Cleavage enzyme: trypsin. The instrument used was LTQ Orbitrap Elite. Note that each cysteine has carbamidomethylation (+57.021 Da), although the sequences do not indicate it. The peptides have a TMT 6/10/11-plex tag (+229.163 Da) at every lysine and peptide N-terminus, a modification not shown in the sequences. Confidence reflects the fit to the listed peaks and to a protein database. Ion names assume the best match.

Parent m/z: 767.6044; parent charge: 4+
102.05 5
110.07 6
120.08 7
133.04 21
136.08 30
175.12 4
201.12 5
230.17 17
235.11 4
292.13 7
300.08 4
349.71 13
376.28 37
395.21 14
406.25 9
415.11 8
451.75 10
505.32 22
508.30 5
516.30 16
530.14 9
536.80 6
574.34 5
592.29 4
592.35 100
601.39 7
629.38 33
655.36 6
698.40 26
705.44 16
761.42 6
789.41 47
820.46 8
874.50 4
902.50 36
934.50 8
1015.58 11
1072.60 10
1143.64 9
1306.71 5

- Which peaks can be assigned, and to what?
  m/z 376.28: y1 +K
m/z 505.32: y2 +E
m/z 592.35: y3 +S
m/z 705.44: y4 +I
m/z 820.46: y5 +D
m/z 934.50: y6 +N
m/z 516.30: b4
m/z 629.38: b5 +L
m/z 789.41: b6 +C
m/z 902.50: b7 +L
m/z 1015.58: b8 +L
m/z 1072.60: b9 +G
m/z 1143.64: b10 +A
m/z 1306.71: b11 +Y
m/z 574.34: y3-18
m/z 601.39: a5
m/z 761.42: a6
m/z 874.50: a7
m/z 201.12: int IS
m/z 235.11: int AY
m/z 292.13: int GAY
m/z 102.05: imm(E)
m/z 133.04: imm(C(cam))
m/z 136.08: imm(Y)
m/z 230.17: whole tag

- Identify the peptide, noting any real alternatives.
  ATGGLCLLGAYADS(ph)DDDENDISEK (90%); ATGGLCLLGAY(ph)ADSDDDENDISEK (5%)

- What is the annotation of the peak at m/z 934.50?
  The peak at m/z 934.50 is the ion y6, which here means the last 6 residues (NDISEK), charge 1+.

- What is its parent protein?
  Formin-binding protein 4 (Fnbp4, A6HN70), residues 153 to 176.

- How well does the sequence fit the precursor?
  Calculation gives m/z 767.6018, hence an error of +3.3 ppm.